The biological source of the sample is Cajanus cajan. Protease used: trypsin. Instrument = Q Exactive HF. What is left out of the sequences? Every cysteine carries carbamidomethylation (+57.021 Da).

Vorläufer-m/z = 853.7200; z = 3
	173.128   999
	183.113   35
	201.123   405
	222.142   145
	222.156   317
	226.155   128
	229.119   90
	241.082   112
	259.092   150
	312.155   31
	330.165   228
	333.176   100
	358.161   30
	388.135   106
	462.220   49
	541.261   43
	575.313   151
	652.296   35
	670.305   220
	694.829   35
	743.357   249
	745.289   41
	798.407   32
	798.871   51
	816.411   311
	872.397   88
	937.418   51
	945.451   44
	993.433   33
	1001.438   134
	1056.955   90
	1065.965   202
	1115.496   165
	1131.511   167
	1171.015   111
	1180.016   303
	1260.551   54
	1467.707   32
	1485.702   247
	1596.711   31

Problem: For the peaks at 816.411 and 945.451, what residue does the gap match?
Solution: The gap equals 129.040 and corresponds to glutamate (E), which has a residue mass of 129.043.

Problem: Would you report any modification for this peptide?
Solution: Negative.

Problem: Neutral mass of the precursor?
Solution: 2558.138 Da, calculated as (m/z − 1.00728) × 3.

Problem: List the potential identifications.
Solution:
- TVEVEEEEEPKEGEEPKEEGEK, probability 0.99

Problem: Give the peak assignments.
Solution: 173.128 a2 | 183.113 b2-18 | 201.123 b2 | 226.155 int PK | 229.119 int VE | 241.082 int EE-18 | 259.092 int EE | 312.155 b3-18 | 330.165 b3 | 333.176 y3 | 358.161 int EVE | 388.135 int EEE | 462.220 y4 | 541.261 int PKEGE | 670.305 int PKEGEE | 694.829 y12^2+ | 743.357 y13^2+ | 798.871 y14-18^2+ | 816.411 y7 | 872.397 y15^2+ | 945.451 y8 | 1001.438 y17^2+ | 1056.955 y18-18^2+ | 1065.965 y18^2+ | 1115.496 y19^2+ | 1131.511 y10 | 1171.015 y20-18^2+ | 1180.016 y20^2+ | 1260.551 y11 | 1485.702 y13

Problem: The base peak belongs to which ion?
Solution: Peak at m/z 173.128, assigned a2: the first 2 residues (TV), charge 1+, minus CO.

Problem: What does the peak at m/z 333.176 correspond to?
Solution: m/z 333.176, ion y3, the last 3 residues (GEK), charge 1+.

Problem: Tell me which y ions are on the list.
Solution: y3, y4, y7, y8, y10, y11, y12, y13, y15, y17, y18, y19 and y20.